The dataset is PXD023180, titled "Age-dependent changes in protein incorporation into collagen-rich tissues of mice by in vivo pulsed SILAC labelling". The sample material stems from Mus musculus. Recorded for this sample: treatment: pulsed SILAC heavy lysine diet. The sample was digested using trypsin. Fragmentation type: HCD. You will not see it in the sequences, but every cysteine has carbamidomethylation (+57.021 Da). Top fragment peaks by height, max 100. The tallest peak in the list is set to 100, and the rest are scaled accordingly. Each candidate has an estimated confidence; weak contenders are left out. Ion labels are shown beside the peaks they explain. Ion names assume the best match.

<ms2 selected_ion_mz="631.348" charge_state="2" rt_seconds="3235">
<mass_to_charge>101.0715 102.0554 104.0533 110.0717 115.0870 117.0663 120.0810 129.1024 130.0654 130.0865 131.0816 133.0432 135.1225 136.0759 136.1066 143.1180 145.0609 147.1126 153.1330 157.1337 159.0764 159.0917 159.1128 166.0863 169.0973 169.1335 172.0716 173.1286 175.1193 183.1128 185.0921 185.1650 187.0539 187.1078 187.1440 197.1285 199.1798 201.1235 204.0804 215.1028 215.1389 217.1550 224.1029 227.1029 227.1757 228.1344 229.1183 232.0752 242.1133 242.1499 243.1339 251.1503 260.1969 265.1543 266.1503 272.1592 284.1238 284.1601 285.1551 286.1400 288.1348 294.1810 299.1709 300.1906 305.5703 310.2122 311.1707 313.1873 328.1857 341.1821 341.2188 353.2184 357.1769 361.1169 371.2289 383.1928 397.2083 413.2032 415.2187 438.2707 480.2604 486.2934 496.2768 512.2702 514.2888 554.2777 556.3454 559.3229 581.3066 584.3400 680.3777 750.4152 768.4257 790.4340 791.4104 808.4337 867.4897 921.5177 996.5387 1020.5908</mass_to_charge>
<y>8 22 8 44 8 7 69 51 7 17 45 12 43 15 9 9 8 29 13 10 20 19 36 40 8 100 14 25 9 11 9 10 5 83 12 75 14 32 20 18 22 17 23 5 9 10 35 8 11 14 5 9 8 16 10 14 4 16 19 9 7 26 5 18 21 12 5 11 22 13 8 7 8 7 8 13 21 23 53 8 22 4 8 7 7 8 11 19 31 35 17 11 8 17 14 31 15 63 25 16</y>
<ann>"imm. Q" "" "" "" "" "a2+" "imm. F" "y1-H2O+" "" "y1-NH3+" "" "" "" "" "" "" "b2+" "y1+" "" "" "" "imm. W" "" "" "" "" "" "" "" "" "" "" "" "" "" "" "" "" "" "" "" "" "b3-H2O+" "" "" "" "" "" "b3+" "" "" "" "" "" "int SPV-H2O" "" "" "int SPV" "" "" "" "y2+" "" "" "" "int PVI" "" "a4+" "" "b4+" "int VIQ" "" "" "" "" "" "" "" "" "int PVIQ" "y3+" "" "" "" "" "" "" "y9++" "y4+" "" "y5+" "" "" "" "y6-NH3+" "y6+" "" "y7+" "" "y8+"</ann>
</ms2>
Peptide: GSPVIQVTWFK
Confidence in the match: 99%
PTMs: none | Chemical formula: C61H92N14O15 | Monoisotopic mass: 1260.6867 Da | Cleavages seen: 9 of 10 | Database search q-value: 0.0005 | Organism: Mus musculus | Residues whose order the peaks leave open: G1-S2